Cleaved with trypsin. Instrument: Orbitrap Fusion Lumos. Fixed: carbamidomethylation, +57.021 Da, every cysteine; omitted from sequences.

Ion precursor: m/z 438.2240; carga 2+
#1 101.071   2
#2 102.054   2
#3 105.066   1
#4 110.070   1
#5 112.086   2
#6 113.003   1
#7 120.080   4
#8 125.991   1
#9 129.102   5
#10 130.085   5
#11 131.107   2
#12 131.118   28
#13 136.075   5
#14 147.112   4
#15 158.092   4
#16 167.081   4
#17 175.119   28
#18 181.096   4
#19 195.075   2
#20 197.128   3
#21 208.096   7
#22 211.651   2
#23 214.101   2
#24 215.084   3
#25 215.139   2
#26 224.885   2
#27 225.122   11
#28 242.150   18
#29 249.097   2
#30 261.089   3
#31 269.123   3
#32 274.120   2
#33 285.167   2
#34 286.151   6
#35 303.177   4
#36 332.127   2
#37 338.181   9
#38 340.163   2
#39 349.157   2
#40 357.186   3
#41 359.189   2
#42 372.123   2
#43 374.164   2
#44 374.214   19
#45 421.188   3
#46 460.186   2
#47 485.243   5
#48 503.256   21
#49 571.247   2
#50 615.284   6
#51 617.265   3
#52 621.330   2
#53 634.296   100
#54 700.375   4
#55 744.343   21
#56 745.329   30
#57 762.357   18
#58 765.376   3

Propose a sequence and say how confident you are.
LQMEAQR (0.99)

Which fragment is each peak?
imm Q 101.071
imm E 102.054
imm R-17 112.086
y1-17 158.092
y1 175.119
b2-17 225.122
b2 242.150
internal ME 261.089
y2-18 285.167
y2-17 286.151
y2 303.177
internal MEA 332.127
y3-17 357.186
y3 374.214
internal QMEA 460.186
y4-18 485.243
y4 503.256
y5-17 617.265
y5 634.296
y6-18 744.343
y6-17 745.329
y6 762.357

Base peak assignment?
At m/z 634.296: y5, corresponding to the last 5 residues (MEAQR), charge 1+.